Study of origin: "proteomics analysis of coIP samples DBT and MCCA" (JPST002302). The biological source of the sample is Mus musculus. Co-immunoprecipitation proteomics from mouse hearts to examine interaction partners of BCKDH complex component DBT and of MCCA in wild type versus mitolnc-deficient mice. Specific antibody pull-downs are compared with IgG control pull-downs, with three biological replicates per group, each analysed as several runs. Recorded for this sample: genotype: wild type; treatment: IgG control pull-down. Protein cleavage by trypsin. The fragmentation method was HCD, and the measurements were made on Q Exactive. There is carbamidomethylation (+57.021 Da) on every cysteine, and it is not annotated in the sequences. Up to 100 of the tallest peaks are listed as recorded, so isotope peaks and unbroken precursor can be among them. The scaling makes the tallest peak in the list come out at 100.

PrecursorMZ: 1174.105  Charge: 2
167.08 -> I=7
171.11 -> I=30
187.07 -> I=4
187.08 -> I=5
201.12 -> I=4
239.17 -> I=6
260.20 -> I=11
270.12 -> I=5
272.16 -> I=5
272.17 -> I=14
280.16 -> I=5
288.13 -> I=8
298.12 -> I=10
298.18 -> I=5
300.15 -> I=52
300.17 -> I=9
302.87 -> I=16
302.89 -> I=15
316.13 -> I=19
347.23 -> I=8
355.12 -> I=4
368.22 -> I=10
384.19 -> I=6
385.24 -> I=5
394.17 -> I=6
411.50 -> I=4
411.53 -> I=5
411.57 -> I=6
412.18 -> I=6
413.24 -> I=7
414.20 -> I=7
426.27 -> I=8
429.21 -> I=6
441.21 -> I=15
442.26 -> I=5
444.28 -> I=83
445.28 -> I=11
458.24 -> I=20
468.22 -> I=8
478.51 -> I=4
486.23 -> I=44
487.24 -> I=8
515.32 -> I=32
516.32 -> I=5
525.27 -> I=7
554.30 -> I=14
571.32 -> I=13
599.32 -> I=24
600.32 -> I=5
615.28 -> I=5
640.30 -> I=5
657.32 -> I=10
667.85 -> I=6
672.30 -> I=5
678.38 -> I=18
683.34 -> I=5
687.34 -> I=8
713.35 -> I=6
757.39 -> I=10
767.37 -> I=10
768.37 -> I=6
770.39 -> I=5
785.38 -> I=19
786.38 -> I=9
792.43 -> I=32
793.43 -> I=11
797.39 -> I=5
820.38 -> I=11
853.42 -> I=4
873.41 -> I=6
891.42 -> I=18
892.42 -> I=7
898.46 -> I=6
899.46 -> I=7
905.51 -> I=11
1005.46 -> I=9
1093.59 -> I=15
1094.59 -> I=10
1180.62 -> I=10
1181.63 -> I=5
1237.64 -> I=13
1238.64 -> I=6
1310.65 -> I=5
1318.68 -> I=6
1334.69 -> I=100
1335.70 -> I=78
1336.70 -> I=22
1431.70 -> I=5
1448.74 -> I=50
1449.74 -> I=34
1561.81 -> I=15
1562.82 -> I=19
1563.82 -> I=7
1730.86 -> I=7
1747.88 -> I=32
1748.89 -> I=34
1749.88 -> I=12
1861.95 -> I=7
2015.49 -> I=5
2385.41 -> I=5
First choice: LEWIGEINPDSSTINYAPSLK
Posterior probability: 50%
Other contenders: LEWGIEINPDSSTINYAPSLK - 35%
Two adjacent residues could be the other way round.
Measured neutral mass: 2346.195 Da
Peak identities (best match): y2 260.20; y3 347.23; y4 444.28; y5 515.32; y6 678.38; y7 792.43; y8 905.51; y10 1093.59; y11 1180.62; b3 429.21; b5 599.32; y4-H2O 426.27; y16-H2O 1730.86; a5 571.32; PSL-H2O internal 280.16; PSL internal 298.18; IGE internal 300.15; IGEI internal 413.24; GEIN internal 414.20; EWIG internal 486.23; y4 isotope 445.28; EWIG internal isotope 487.24; y5 isotope 516.32; b5 isotope 600.32; y7 isotope 793.43; y10 isotope 1094.59; y11 isotope 1181.63